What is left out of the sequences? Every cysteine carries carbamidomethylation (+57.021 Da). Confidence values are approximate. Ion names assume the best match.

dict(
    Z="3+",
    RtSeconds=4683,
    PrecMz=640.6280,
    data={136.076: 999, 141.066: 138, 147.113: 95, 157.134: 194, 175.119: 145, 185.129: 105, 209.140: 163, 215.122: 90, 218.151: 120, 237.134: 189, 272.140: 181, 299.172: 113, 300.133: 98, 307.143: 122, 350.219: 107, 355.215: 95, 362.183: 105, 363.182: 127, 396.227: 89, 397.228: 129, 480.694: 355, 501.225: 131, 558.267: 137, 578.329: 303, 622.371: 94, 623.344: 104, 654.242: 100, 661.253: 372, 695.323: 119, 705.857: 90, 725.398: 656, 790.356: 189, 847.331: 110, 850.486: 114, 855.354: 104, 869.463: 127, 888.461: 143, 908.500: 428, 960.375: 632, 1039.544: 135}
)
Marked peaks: 136.076 (imm(Y)); 175.119 (y1); 558.267 (y4); 695.323 (y5); 855.354 (y6)
Best candidate: FGYGHSFGVLCHYYGR
Est. probability: 0.80
Next best: none found
Neutral mass: 1918.862 Da

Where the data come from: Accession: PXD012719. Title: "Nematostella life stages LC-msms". The sample material stems from Nematostella vectensis. Digestion: trypsin. Spectra were acquired by HCD fragmentation; the instrument was Q Exactive.